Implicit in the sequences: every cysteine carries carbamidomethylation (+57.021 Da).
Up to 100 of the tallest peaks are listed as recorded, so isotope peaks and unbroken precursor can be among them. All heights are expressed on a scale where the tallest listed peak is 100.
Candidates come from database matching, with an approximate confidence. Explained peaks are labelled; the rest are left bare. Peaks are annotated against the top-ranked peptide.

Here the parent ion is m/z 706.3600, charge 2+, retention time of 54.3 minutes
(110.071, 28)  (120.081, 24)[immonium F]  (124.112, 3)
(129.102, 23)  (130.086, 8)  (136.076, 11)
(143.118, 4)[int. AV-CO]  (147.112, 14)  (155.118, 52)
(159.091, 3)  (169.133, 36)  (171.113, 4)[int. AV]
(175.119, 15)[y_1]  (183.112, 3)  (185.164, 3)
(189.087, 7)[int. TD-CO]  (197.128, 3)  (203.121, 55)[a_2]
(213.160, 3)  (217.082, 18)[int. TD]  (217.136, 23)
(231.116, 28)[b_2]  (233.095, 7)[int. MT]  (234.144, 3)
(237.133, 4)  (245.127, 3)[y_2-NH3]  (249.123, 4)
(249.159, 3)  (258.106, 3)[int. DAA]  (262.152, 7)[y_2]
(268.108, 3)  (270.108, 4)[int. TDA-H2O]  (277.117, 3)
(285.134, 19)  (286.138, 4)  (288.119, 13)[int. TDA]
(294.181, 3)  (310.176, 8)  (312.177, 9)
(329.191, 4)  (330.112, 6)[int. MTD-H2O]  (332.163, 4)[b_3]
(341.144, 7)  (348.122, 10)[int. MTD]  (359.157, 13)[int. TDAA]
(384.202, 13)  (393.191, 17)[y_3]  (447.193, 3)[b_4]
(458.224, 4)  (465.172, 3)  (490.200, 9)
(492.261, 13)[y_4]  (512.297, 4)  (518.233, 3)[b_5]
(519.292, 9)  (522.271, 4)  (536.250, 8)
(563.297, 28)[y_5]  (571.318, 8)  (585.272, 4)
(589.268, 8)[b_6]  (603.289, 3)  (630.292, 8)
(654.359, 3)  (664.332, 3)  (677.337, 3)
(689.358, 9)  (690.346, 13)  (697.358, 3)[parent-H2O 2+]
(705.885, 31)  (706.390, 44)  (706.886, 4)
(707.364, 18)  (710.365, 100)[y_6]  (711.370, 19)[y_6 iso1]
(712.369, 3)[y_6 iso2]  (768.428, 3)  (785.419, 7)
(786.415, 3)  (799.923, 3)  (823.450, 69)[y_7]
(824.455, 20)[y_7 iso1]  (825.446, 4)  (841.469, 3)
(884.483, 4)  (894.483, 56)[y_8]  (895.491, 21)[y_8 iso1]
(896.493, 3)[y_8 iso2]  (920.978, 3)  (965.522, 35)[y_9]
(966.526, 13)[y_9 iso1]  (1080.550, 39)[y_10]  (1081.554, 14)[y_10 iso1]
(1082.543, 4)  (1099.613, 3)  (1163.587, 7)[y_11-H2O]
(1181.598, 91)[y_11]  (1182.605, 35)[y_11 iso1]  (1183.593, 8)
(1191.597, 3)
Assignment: VMTDAAIFAVMSR
Confidence: 0.99
Calculated mass: 1410.6999 Da
Precursor neutral mass: 1410.705 Da
Residues the ladder does not order: V1-M2

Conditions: Taxonomy: Homo sapiens. Which fragmentation method? HCD.